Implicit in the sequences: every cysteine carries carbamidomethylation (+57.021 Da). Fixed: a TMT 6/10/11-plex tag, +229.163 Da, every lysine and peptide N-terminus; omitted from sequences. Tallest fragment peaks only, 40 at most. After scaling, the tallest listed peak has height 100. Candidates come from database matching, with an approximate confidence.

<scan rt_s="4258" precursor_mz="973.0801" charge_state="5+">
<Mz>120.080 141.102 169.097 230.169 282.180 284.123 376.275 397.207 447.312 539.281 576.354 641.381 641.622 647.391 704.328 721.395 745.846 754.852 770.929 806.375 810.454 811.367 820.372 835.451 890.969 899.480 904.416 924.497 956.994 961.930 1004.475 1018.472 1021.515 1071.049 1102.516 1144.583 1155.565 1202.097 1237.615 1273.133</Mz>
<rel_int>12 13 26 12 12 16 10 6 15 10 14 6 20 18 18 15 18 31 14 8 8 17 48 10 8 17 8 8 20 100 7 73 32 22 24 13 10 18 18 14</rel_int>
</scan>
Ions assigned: {"961.930": "b15^2", "1018.472": "b16^2", "820.372": "b12^2", "1021.515": "y13^2", "754.852": "b11^2", "169.097": "internal-PA", "1102.516": "b18^2", "1071.049": "y14^2", "641.622": "b15^3", "956.994": "y12^2", "647.391": "y4", "1202.097": "y16^2", "745.846": "b11-H2O^2", "1237.615": "y17^2", "704.328": "b10^2", "811.367": "b12-H2O^2", "899.480": "y11^2", "284.123": "internal-PAD", "447.312": "y2", "721.395": "y8^2", "1273.133": "y18^2", "576.354": "y3", "770.929": "y9^2", "141.102": "internal-PA-CO", "1144.583": "y15^2", "230.169": "intact tag", "282.180": "internal-LPA", "120.080": "F immonium", "835.451": "y10^2", "376.275": "y1", "1155.565": "b8", "539.281": "internal-PAIAAD", "890.969": "y11-NH3^2", "924.497": "y6", "904.416": "b14^2", "810.454": "y5", "397.207": "internal-PADL", "641.381": "y7^2"}
Peptide candidates: {"AHCLSEVEHDTMPADLPAIAADFVEDQEVCKNYAEAK": "firm"}
Modifications: only the fixed ones | Chemical formula: C202[13C]12H333N50[15N]3O69S3 | Calculated monoisotopic mass: 4860.3653 Da | Bonds covered: 26 of 36 | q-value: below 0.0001

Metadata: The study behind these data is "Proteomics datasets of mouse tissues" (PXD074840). Origin (species): Mus musculus. The sample: strain: C57BL/6N; sex: male and female mixed in TMT set. Protease: trypsin. These are HCD spectra acquired on Orbitrap Exploris 240.